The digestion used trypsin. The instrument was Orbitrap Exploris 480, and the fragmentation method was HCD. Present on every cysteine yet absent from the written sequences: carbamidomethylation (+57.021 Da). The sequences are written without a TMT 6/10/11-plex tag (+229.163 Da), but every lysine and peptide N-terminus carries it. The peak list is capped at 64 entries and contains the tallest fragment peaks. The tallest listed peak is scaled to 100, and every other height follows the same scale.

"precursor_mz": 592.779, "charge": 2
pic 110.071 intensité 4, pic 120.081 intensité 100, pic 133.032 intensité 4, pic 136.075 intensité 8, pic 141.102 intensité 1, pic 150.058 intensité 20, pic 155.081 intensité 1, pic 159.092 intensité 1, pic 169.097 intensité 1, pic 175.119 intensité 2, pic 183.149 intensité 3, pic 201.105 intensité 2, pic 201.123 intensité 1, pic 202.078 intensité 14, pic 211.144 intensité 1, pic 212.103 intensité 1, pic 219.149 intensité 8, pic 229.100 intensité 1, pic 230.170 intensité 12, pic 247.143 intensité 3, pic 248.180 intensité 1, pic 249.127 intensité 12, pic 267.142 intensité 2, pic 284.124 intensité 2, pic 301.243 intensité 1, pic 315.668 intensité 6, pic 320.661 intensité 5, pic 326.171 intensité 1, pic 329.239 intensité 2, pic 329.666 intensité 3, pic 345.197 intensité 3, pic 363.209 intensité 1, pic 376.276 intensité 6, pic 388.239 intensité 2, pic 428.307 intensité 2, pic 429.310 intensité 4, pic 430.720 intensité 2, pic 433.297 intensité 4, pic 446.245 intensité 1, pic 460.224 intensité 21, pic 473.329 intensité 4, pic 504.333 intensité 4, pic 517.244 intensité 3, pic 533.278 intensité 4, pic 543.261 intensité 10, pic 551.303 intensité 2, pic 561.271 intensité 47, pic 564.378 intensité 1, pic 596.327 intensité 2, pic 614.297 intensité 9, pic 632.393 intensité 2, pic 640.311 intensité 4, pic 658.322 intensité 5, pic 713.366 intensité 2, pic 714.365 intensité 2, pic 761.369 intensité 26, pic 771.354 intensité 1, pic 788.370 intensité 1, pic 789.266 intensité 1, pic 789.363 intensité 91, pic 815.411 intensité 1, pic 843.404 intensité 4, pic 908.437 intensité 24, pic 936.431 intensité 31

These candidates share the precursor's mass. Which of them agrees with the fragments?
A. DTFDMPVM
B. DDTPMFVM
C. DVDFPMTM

(B)

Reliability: 0.99
Fragment matches:
120.081 imm F
150.058 y1
201.105 PM-28 internal
219.149 FV-28 internal
229.100 PM internal
230.170 cleaved tag
247.143 FV internal
249.127 y2
345.197 b1
460.224 b2
533.278 a3
543.261 b3-18
561.271 b3
640.311 b4-18
658.322 b4
761.369 a5
771.354 b5-18
789.363 b5
908.437 a6
936.431 b6